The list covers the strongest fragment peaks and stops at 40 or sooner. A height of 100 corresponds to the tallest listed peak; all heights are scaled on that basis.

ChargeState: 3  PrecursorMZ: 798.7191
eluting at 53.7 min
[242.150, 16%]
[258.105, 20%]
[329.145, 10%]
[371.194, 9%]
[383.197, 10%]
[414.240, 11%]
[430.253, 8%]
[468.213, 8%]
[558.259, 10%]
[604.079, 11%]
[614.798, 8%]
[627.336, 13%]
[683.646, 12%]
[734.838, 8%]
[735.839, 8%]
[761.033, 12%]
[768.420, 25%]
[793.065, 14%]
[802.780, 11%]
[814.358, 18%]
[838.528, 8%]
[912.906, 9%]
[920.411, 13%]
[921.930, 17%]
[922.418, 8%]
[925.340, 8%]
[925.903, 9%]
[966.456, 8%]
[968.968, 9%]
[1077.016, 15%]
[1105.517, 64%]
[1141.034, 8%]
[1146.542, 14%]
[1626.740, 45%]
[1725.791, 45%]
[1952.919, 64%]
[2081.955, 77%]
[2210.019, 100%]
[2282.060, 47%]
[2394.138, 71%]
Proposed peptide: IAGAELNVSAEDIDYSNKAEER - 90%
Mods: none
Precursor mass error: +0.3 ppm
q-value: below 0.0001
Precursor neutral mass: 2393.135 Da
Residues whose order the peaks leave open: S9-A10, E11-R22
Peak identities: 242.150 [b3]; 329.145 [int(AGAE)]; 371.194 [int(GAEL)]; 734.838 [y12++]; 768.420 [b8]; 920.411 [y16++]; 1077.016 [y19++]; 1105.517 [y20++]; 1141.034 [y21++]; 1626.740 [y14]; 1725.791 [y15]; 1952.919 [y17]; 2081.955 [y18]; 2210.019 [y20]; 2394.138 [prec]

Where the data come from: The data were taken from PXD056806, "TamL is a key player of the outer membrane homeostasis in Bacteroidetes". The biological source of the sample is Flavobacterium johnsoniae. Sample details: medium: CYE medium. Digested with trypsin. Instrument used: timsTOF Pro.